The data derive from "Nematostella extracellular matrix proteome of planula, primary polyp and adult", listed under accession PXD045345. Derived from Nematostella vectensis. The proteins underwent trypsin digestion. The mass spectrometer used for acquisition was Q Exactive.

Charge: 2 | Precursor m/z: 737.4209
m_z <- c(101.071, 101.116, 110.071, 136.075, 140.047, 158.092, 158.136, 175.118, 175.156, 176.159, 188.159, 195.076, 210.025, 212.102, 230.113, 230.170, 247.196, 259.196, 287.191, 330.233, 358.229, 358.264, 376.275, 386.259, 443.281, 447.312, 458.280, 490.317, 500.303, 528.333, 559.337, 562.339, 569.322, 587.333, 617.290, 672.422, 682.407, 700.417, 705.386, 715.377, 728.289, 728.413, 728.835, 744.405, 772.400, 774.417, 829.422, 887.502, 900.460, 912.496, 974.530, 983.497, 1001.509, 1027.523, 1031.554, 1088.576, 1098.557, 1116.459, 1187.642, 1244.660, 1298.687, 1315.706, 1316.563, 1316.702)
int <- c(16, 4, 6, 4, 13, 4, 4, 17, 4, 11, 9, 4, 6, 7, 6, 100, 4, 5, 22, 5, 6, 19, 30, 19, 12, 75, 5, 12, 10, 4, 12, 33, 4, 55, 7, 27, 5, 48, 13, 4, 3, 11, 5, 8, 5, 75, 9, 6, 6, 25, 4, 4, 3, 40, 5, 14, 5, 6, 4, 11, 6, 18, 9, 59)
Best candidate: [TMT6plex]-GVGGSIPDDAK[TMT6plex]
ID confidence: firm, 99%
Precursor error: +2.2 ppm | Bonds covered: 9 of 10 | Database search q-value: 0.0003 | Organism: Nematostella vectensis | Neutral mass: 1472.827 Da | Residues the ladder does not order: P7-D8
Peaks accounted for: intact tag (230.17), y5 (774.42), y2 (447.31), b5 (587.33), b6 (700.42), b9 (1027.52), y3 (562.34), y1 (376.28), a6 (672.42), b8 (912.50), b1 (287.19), b2 (386.26), a2 (358.26), y9 (1088.58), a5 (559.34), b3 (443.28), p-H2O++ (728.41), b4 (500.30), y6 (887.50), b6-H2O (682.41), y8 (1031.55), b10 (1098.56), a1 (259.20), y10 (1187.64), b5-H2O (569.32), y7 (974.53)